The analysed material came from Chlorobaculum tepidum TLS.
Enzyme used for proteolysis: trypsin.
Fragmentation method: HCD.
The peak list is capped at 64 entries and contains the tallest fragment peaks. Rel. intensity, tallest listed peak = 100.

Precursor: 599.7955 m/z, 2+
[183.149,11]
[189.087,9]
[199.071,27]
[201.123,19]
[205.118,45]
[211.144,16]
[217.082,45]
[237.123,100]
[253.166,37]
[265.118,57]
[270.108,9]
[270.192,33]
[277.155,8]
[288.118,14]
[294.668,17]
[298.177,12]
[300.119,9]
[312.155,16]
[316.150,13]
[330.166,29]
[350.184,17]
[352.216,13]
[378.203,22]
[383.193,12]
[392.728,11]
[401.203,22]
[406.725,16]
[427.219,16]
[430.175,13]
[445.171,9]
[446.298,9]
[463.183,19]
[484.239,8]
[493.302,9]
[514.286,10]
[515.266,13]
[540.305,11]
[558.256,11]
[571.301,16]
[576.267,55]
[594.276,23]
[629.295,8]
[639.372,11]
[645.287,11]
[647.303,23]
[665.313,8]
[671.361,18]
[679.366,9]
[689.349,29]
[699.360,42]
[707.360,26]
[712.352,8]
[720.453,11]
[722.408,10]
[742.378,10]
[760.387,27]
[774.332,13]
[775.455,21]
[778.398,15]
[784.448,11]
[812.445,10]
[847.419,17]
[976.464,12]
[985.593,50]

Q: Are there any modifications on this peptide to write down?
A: No modification to report.

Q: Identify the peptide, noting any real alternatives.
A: TYLSELASEVS (secure, 99%)

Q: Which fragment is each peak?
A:
205.118 y2
237.123 a2
265.118 b2
270.108 internal ASE-H2O
288.118 internal ASE
312.155 internal LSE-H2O
316.150 y3-H2O
330.166 internal LSE
378.203 b3
401.203 internal SELA
576.267 b5-H2O
594.276 b5
679.366 a6
689.349 b6-H2O
707.360 b6
760.387 b7-H2O
778.398 b7
847.419 b8-H2O
976.464 b9-H2O

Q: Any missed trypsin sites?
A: It has none.